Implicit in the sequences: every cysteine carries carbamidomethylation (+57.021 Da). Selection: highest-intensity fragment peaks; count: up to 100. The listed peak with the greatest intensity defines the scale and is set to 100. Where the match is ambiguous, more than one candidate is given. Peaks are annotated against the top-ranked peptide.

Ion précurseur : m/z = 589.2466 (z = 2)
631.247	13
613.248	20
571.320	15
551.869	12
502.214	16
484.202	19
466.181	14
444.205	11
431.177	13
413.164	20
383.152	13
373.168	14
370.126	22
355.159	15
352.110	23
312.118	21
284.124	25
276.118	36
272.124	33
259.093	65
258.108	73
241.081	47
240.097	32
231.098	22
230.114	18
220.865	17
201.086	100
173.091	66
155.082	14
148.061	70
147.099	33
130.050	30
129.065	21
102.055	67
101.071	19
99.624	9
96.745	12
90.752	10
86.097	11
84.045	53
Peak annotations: 148.06 y1 +E | 276.12 y2 +Q | 201.09 b2 +AE | 272.12 b3 +A | 373.17 b4 +T | 502.21 b5 +E | 631.25 b6 +E | 130.05 y1-H2O | 258.11 y2-H2O | 259.09 y2-NH3 | 355.16 b4-H2O | 484.20 b5-H2O | 613.25 b6-H2O | 173.09 a2 | 231.10 internal TE | 431.18 internal EATE | 84.05 E-H2O immonium | 101.07 Q immonium | 102.06 E immonium
Best candidate: AEATEEAAEQE, near certain, 99%
Molecular formula: C46H72N12O24 | Monoisotopic mass: 1176.4782 Da | From protein: DNA-directed RNA polymerase subunit beta (rpoB, Q04IK6) | Position in protein: 1193-1203

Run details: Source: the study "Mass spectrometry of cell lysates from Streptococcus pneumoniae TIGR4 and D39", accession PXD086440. Species in the dataset: Streptococcus pneumoniae TIGR4 and Streptococcus pneumoniae D39. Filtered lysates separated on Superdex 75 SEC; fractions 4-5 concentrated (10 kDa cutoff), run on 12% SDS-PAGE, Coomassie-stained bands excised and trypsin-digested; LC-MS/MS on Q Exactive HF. Cleavage enzyme: trypsin. MS used: Q Exactive HF.